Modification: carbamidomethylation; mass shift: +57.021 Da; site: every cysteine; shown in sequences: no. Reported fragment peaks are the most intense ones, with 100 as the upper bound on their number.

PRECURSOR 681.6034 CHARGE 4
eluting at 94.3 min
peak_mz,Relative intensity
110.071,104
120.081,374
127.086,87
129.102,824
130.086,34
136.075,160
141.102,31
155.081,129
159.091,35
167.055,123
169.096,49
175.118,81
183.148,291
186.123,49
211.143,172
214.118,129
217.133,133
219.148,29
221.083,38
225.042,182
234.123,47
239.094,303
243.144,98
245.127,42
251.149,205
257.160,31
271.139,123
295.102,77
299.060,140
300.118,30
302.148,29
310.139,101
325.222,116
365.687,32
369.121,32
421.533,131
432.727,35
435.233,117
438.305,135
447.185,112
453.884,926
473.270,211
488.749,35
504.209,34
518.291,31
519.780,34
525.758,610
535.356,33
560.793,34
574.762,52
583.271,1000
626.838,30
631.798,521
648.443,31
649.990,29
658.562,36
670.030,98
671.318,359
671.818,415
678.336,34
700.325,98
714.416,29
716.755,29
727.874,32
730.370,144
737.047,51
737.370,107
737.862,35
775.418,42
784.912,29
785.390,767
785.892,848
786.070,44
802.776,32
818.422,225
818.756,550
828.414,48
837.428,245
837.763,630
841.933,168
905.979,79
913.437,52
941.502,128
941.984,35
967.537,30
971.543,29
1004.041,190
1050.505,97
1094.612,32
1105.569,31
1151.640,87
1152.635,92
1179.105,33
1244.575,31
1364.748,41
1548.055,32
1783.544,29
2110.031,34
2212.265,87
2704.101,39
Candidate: GGVGPFSDPVKIPIPPN(deam)GESWRPYR
Certainty: confident
Molecular formula: C126H187N33O35 | Calculated mass: 2722.3867 Da | Precursor mass error: -0.8 ppm | Intensity explained: 72% | Protein: Tyrosine-protein kinase Mer (MERTK, F6Y5H9) | Protein positions: 721-745 | Observed mass: 2722.384 Da
Peak identities: 175.118 is y1; 435.233 is y3; 432.727 is y6(2+); 1050.505 is y8; 525.758 is y8(2+); 583.271 is y9(2+); 631.798 is y10(2+); 421.533 is y10(3+); 453.884 is y11(3+); 785.390 is y13(2+); 841.933 is y14(2+); 905.979 is y15(2+); 1004.041 is y17(2+); 737.047 is y19(3+); 786.070 is y20(3+); 818.422 is y21(3+); 837.428 is y22(3+); 214.118 is b3; 271.139 is b4; 913.437 is b10; 1364.748 is b14; 574.762 is y9-17(2+); 1244.575 is y10-18; 671.318 is y11-18(2+); 186.123 is a3; 243.144 is a4; 127.086 is GP-28 internal; 155.081 is GP internal; 183.148 is IP-28 internal; 211.143 is IP internal; 217.133 is PF-28 internal; 245.127 is PF internal; 300.118 is SDP internal; 302.148 is GPF internal; 310.139 is PPN(deam) internal; 325.222 is PVK internal; 438.305 is PVKI internal; 447.185 is PFSD internal; 535.356 is PVKIP internal; 648.443 is PVKIPI internal; 120.081 is immonium F; 136.075 is immonium Y; 159.091 is immonium W; 671.818 is y11-18(2+) isotope; 785.892 is y13(2+) isotope; 818.756 is y21(3+) isotope; 837.763 is y22(3+) isotope

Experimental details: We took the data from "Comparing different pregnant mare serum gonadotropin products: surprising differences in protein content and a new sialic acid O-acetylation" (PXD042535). Sample organism: Equus caballus. The sample: material: pregnant mare serum gonadotropin product; product: company D. Protein cleavage by trypsin. The instrument was Q Exactive.